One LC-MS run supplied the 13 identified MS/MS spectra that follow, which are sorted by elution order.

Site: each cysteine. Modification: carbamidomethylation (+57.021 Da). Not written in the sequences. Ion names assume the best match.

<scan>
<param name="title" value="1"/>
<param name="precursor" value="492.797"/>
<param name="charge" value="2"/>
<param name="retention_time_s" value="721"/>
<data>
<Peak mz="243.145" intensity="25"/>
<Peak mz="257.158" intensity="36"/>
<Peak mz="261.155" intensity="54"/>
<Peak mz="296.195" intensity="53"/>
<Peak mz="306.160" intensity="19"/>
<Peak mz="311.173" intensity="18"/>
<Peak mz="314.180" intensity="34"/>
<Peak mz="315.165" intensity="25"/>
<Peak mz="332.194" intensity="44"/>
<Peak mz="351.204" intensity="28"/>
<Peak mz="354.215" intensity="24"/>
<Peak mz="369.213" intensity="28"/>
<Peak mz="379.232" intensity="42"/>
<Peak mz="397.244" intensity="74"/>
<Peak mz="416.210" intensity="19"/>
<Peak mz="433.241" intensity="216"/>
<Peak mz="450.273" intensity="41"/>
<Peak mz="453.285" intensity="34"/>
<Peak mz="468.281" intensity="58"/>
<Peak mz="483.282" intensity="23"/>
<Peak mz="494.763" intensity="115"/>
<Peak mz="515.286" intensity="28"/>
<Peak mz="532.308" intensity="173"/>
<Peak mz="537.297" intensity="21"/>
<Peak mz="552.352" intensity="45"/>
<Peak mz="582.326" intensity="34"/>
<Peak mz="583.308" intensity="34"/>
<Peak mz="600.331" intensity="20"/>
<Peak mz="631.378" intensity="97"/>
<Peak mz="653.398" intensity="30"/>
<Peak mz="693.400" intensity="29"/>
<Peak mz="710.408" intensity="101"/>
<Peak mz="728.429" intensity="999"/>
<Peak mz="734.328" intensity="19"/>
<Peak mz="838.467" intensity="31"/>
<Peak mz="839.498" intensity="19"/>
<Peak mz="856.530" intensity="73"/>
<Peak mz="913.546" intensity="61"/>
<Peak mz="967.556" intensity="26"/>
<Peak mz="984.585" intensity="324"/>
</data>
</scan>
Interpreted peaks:
728.429	y(7)
984.585	p
433.241	y(4)
532.308	y(5)
631.378	y(6)
397.244	int. PVVT
856.530	y(8)
913.546	y(9)
468.281	int. PVVTA
261.155	y(2)
296.195	int. PVV
552.352	b(6)
332.194	y(3)
257.158	b(3)
453.285	b(5)
314.180	y(3)-H2O
582.326	int. PVVTAN
838.467	b(9)
653.398	b(7)
515.286	y(5)-NH3
243.145	y(2)-H2O
315.165	y(3)-NH3
354.215	b(4)
416.210	y(4)-NH3
839.498	y(8)-NH3
Candidate: AGKPVVTANK
Estimated probability: 0.99

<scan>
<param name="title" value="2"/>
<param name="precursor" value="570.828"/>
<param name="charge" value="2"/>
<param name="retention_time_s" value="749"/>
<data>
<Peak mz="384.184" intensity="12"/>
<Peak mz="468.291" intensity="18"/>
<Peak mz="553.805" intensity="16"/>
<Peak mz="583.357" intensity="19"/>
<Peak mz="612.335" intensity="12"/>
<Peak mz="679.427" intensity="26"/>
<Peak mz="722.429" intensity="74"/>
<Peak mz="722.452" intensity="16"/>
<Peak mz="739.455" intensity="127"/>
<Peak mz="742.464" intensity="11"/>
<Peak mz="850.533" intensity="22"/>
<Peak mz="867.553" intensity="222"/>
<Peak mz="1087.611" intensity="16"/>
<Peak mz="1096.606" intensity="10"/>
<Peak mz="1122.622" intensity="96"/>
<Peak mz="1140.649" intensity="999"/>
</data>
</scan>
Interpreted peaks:
1140.649	p
867.553	y(7)
739.455	y(6)
722.429	y(6)-NH3
850.533	y(7)-NH3
468.291	int. PLTR
612.335	b(6)
384.184	b(4)-H2O
Candidate: GTDKPLTRPR
Estimated probability: 0.90

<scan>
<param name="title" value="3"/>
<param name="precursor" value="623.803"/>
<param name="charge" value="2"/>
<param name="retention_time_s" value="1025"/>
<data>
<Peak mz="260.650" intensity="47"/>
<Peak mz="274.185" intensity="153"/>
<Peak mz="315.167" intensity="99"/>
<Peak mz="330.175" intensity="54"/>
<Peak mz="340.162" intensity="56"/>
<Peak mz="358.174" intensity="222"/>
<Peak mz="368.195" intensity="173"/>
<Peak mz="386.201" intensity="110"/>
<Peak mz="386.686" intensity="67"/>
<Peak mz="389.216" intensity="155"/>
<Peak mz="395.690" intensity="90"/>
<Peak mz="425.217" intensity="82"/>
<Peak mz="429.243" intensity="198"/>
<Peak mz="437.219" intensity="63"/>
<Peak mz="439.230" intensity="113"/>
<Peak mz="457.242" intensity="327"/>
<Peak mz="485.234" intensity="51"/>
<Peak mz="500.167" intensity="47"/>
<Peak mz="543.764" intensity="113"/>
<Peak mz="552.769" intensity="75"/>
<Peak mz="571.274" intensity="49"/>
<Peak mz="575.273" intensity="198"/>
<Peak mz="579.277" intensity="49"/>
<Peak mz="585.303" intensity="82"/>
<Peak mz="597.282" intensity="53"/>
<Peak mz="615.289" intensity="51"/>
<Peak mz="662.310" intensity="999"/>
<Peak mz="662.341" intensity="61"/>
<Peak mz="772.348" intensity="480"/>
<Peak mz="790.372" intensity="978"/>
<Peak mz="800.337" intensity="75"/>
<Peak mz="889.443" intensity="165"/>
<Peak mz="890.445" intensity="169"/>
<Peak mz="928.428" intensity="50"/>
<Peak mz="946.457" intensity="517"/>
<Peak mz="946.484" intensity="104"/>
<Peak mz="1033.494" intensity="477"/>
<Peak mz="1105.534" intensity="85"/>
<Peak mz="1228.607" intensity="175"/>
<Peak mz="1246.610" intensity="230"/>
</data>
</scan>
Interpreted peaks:
662.310	y(6)
790.372	y(7)
946.457	y(9)
1033.494	y(10)
457.242	b(6)
1246.610	p
358.174	b(5)
890.445	y(8) isotope
889.443	y(8)
389.216	y(3)
274.185	y(2)
439.230	b(6)-H2O
543.764	y(11)-H2O++
315.167	int. VQS
395.690	y(7)++
585.303	b(7)
552.769	y(11)++
386.686	y(7)-H2O++
340.162	b(5)-H2O
615.289	p-NH3++
579.277	y(12)-H2O++
Candidate: AAASGVQSADDVR
Estimated probability: 0.99

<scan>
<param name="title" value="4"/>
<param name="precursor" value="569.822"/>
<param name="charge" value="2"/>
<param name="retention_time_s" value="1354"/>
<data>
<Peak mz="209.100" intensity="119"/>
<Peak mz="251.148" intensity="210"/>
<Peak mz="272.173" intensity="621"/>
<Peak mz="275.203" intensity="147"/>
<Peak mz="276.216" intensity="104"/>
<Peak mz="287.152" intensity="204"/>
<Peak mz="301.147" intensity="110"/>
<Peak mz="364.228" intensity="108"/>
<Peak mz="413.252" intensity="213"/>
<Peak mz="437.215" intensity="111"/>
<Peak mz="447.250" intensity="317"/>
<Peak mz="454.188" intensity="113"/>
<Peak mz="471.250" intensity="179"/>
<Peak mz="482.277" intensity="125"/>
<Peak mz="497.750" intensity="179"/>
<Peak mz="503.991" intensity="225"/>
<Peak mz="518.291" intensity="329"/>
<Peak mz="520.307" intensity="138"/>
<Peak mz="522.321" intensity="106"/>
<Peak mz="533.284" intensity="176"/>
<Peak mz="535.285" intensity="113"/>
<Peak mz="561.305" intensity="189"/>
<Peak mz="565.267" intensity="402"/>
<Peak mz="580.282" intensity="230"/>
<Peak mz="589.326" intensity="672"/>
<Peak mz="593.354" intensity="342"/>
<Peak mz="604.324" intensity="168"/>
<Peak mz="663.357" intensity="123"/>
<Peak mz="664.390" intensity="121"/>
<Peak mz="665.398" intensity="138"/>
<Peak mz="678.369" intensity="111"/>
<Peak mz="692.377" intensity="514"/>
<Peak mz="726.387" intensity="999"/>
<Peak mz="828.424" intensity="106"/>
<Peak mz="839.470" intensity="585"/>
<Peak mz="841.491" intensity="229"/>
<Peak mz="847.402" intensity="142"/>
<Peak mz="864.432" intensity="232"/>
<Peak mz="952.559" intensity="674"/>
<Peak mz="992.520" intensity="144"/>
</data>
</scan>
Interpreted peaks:
726.387	y(7)
952.559	y(9)
589.326	y(6)
272.173	a(2)
839.470	y(8)
692.377	b(6)
518.291	y(5)
447.250	y(4)
864.432	b(8)
413.252	b(3)
251.148	int. LH
561.305	p-NH3++
275.203	y(2)
992.520	b(9)
664.390	a(6)
301.147	int. GDK
Candidate: WLLHAAGDKK
Estimated probability: 0.99

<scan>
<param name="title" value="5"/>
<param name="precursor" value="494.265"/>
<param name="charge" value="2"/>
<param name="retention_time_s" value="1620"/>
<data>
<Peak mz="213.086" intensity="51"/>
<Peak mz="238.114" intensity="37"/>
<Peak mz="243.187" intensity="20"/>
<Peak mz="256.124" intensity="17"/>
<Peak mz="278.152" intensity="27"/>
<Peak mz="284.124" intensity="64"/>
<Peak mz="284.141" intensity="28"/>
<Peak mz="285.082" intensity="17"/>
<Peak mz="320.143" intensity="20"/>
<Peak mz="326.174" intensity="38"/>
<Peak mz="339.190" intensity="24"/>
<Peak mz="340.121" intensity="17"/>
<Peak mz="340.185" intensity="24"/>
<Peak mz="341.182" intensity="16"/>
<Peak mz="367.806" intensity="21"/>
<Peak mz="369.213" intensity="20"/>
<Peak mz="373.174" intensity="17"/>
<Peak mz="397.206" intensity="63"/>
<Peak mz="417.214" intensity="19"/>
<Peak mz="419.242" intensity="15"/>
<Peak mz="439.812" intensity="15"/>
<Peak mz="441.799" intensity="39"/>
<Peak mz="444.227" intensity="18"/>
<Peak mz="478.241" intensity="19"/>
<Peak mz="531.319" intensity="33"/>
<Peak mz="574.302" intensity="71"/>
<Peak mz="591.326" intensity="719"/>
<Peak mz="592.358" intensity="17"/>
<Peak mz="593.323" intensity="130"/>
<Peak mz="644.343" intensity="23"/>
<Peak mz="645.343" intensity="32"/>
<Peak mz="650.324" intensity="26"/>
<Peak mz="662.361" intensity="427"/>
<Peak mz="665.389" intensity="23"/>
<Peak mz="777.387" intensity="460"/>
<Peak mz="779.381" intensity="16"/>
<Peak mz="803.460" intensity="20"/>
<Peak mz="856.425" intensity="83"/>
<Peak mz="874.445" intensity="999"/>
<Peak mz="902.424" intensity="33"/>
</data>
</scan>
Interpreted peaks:
874.445	y(8)
591.326	y(5)
777.387	y(7)
662.361	y(6)
856.425	y(8)-H2O
574.302	y(5)-NH3
284.124	int. PDA
397.206	b(4)
213.086	int. PD
326.174	b(3)
645.343	y(6)-NH3
369.213	a(4)
417.214	int. PGVY
419.242	y(3)-H2O
Candidate: LPDAPGVYR
Estimated probability: 0.99

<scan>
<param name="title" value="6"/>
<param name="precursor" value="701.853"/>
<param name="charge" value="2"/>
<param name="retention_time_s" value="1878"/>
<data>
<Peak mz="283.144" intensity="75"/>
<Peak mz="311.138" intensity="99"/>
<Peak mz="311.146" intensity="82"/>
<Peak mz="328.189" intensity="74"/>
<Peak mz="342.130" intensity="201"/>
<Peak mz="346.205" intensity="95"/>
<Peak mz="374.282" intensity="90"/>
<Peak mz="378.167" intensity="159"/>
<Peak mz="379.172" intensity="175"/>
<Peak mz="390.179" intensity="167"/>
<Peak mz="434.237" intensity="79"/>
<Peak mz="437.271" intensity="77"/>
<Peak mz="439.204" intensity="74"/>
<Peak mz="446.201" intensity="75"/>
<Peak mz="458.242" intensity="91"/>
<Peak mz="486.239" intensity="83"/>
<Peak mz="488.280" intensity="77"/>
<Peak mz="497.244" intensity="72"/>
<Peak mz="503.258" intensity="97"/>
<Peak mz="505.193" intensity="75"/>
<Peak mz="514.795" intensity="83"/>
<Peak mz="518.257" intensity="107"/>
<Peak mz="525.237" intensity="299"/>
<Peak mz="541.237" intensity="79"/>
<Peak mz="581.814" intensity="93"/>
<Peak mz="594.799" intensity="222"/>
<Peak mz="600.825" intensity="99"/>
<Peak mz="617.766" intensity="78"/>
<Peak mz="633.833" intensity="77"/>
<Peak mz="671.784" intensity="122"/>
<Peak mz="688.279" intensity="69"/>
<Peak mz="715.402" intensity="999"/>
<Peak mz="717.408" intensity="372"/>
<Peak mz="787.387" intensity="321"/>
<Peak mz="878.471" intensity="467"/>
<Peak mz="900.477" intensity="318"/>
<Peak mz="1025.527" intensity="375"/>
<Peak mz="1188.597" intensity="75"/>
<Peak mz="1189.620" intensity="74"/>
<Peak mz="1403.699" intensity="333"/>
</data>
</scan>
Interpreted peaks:
715.402	y(6)
878.471	y(7)
1025.527	y(8)
525.237	b(4)
594.799	y(9)++
342.130	int. PED
378.167	b(3)
311.138	int. YF
374.282	y(3)
283.144	int. YF-CO
505.193	int. YPED
1188.597	y(9)
497.244	a(4)
Candidate: DVYFYPEDVKK
Estimated probability: 0.90

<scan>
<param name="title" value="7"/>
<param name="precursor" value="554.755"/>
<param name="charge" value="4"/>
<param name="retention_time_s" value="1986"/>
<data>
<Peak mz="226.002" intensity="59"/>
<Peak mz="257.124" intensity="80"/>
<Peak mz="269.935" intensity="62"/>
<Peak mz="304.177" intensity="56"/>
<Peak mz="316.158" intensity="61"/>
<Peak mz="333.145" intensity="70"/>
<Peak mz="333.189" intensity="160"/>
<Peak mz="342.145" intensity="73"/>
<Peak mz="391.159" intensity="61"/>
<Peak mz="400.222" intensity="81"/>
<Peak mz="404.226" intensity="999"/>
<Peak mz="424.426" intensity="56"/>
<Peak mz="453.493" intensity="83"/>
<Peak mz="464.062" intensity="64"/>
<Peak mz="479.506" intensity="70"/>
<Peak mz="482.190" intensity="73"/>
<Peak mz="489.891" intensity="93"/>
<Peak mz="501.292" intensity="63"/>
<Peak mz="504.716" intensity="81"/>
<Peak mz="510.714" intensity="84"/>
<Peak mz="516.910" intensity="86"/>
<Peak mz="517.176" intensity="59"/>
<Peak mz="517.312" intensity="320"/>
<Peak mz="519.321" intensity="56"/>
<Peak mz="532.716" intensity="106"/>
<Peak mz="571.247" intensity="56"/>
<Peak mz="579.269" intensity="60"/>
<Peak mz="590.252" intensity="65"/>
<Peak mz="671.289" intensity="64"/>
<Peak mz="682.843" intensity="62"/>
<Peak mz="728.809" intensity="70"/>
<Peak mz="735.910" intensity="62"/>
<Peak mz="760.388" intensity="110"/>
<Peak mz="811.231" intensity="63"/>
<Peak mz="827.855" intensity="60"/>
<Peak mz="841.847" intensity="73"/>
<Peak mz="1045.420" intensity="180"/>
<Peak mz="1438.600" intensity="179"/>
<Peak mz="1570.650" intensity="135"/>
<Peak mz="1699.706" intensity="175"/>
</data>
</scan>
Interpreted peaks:
404.226	y(4)
517.312	y(5)
1438.600	b(13)-H2O
1699.706	b(15)
333.189	y(3)
1570.650	b(14)
760.388	y(7)
841.847	b(15)-NH3++
728.809	b(13)++
671.289	b(12)++
316.158	y(3)-NH3
Candidate: EGDPHSHGYTLFDNEIAASR
Estimated probability: 0.90

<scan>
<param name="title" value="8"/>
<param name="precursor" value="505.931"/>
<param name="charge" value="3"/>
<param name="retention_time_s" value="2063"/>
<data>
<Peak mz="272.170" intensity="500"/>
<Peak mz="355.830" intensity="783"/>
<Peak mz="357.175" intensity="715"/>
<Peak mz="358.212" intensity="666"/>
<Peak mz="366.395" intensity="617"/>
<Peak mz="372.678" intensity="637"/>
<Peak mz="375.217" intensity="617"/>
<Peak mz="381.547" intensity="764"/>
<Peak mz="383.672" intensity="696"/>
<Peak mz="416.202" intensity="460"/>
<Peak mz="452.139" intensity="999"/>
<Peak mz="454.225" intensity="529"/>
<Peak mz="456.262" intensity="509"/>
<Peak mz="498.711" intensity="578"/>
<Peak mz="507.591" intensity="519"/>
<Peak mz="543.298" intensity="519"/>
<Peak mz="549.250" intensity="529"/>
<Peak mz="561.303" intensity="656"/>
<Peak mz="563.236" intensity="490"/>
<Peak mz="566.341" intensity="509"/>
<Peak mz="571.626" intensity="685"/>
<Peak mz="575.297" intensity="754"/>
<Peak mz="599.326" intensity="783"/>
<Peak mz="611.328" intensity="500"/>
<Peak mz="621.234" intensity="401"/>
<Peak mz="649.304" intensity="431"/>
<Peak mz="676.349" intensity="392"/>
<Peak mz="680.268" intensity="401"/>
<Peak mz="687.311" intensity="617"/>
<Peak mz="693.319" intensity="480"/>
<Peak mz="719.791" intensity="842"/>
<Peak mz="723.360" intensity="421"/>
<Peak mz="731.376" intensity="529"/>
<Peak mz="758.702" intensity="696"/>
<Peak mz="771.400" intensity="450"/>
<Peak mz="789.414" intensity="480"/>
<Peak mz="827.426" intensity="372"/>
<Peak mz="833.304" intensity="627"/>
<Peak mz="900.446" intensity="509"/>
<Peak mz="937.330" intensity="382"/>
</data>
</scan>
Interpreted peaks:
599.326	b(5)
561.303	y(4)
375.217	y(3)
454.225	b(4)-NH3
543.298	y(4)-H2O
900.446	y(7)-NH3
789.414	y(6)
771.400	y(6)-H2O
Candidate: KLDNQQLDWLDK
Estimated probability: 0.90

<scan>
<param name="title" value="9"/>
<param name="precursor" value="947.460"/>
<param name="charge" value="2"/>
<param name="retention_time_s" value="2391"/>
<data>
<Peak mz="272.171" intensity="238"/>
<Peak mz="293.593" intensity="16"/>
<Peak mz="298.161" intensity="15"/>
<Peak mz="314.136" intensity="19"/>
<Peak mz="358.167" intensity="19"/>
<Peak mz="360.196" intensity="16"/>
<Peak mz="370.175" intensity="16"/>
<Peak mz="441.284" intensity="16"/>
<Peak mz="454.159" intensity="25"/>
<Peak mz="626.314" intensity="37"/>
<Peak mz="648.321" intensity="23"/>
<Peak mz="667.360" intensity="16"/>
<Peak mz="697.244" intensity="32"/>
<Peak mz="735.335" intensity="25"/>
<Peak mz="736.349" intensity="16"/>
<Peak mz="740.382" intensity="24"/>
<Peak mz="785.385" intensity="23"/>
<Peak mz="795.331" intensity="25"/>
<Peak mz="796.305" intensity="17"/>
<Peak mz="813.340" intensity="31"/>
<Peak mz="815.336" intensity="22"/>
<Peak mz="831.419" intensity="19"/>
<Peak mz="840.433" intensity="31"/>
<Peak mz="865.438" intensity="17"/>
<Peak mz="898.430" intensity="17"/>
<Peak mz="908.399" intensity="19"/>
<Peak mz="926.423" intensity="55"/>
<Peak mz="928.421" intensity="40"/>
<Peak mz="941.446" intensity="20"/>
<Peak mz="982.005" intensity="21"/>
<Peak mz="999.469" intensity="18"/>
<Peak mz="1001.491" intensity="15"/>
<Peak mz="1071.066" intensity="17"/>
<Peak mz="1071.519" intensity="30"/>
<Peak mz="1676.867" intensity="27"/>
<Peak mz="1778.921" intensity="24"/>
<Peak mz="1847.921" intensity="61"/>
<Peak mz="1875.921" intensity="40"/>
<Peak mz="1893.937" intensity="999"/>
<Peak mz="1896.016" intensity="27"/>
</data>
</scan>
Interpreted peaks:
1893.937	p
272.171	y(2)
626.314	b(6)
735.335	y(6)
1778.921	y(15)
648.321	y(5)
314.136	b(3)
865.438	b(8)-H2O
370.175	y(3)-NH3
Candidate: DTPAQLKEYLSNFDPR
Estimated probability: 0.90

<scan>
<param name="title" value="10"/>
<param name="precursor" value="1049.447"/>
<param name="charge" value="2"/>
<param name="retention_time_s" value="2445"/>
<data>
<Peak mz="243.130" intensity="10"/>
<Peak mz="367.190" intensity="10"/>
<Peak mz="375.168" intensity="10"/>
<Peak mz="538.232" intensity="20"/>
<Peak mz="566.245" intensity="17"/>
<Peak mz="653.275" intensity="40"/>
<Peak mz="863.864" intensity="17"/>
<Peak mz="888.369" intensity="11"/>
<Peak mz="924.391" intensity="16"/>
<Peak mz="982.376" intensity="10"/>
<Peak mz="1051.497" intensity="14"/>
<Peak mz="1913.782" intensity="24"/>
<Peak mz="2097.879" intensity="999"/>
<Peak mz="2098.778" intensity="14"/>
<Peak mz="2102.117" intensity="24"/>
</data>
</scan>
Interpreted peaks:
2097.879	p
653.275	b(6)
538.232	y(4)
863.864	y(15)++
566.245	b(5)
924.391	b(9)
Candidate: GQWHGSDGVWTSFDEMMK
Estimated probability: 0.90

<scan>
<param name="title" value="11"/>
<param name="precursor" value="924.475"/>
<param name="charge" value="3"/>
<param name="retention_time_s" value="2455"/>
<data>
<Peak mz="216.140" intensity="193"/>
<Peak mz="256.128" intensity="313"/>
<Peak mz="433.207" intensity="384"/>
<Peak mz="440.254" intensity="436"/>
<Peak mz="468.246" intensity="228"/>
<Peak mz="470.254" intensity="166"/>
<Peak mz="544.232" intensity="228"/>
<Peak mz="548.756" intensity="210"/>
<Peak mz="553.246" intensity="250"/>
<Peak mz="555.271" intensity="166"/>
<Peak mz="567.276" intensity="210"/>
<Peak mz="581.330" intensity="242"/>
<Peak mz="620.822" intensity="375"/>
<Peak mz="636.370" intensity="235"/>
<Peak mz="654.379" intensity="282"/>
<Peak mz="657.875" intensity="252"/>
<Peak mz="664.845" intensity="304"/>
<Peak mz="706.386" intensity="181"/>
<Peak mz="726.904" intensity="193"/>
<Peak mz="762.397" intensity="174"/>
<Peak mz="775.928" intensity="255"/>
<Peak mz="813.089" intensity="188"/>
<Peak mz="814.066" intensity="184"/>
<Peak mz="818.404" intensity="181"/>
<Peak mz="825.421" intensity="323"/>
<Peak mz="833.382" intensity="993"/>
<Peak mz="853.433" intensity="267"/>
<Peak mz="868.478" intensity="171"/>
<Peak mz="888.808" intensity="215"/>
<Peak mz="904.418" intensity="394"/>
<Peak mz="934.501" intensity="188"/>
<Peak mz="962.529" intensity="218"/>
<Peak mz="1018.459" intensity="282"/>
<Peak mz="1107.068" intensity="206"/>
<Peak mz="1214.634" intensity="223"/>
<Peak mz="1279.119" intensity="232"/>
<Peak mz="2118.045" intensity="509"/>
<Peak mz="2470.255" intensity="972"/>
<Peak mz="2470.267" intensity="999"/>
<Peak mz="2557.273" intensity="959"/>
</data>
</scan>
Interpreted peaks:
833.382	y(8)
2470.255	y(24)
2557.273	y(25)
2118.045	y(20)
904.418	y(9)
433.207	y(4)
256.128	int. SPA
654.379	b(7)
1018.459	y(10)
581.330	int. PAALDL
636.370	b(7)-H2O
1279.119	y(25)++
468.246	int. PAALD
544.232	y(5)-NH3
1107.068	y(21)-H2O++
934.501	b(18)++
762.397	b(15)-H2O++
868.478	b(17)-H2O++
470.254	b(5)
Candidate: TLSPAALDLSDKTLDVLNAGQSQGNDK
Estimated probability: 0.90

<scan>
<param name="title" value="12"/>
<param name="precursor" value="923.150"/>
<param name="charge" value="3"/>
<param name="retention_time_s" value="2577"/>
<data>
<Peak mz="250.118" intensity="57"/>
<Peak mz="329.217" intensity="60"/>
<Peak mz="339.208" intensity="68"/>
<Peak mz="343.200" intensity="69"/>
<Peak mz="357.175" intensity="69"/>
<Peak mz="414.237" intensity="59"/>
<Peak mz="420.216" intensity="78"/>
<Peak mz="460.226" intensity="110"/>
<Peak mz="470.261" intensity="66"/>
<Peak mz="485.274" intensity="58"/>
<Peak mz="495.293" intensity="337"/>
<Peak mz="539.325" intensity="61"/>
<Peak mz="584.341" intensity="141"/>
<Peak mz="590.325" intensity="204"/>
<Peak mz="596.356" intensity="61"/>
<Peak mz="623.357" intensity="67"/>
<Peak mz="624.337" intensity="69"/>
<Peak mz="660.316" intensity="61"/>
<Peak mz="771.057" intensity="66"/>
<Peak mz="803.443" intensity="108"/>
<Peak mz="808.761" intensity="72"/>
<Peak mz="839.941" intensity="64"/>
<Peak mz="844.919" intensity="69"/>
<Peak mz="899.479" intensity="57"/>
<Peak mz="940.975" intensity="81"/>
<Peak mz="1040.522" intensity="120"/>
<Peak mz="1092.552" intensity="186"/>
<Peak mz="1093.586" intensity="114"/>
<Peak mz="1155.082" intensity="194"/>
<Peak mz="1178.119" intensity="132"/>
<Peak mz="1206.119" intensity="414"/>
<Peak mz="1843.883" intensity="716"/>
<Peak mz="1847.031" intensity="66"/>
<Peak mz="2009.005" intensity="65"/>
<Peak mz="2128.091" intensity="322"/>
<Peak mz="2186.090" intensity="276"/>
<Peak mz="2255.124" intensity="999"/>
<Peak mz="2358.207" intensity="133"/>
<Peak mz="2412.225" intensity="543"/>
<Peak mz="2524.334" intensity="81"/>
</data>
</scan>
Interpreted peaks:
2255.124	y(22)
1206.119	y(24)++
495.293	b(6)-H2O
590.325	y(6)
1092.552	y(21)++
584.341	b(7)
2524.334	y(25)
420.216	y(4)
343.200	y(7)-H2O++
844.919	y(16)++
339.208	b(4)-H2O
623.357	b(8)-H2O
414.237	b(5)
Candidate: AATLGVAGPLEVVHGGDELDYIAVGSTR
Estimated probability: 0.90

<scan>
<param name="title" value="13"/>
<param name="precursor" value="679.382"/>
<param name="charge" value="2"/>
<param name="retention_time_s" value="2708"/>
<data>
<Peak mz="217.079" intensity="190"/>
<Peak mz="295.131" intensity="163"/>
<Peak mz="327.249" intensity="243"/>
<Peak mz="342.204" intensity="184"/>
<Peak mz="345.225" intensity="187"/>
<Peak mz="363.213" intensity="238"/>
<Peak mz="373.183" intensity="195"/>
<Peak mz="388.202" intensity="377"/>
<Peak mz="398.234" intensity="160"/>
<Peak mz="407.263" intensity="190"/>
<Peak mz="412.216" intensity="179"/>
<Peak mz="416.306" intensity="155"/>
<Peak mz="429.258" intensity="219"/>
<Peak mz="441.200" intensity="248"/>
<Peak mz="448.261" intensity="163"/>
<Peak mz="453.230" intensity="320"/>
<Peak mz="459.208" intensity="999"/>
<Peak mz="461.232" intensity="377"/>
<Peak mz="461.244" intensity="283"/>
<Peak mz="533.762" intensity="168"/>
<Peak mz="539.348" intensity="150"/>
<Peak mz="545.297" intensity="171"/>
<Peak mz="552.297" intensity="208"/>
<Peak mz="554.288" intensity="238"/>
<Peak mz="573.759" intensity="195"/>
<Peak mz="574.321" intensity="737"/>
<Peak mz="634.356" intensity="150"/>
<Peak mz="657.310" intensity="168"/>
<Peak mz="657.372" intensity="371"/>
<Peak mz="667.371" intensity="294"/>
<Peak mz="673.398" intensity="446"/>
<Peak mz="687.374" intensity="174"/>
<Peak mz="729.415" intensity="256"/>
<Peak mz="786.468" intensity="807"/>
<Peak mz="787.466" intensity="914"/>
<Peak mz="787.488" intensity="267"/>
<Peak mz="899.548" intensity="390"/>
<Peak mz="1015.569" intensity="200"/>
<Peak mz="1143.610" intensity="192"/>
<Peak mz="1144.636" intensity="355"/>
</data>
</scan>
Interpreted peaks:
459.208	b(4)
786.468	y(8)
574.321	y(6)
673.398	y(7)
899.548	y(9)
461.232	y(5)
667.371	b(6)-H2O
441.200	b(4)-H2O
554.288	b(5)-H2O
1143.610	y(11)
342.204	int. DLL
Candidate: TLEDLLVLADAGK
Estimated probability: 0.99

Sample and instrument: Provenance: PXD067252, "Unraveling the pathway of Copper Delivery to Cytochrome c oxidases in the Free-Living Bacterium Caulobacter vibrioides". The material is from Caulobacter vibrioides NA1000. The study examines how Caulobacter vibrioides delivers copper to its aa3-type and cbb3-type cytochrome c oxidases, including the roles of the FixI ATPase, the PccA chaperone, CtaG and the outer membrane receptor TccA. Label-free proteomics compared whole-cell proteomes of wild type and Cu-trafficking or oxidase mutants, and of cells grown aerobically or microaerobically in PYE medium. The sample: strain: NA1000; material: whole cells. Digestion: trypsin. Instrument for these spectra: timsTOF Pro.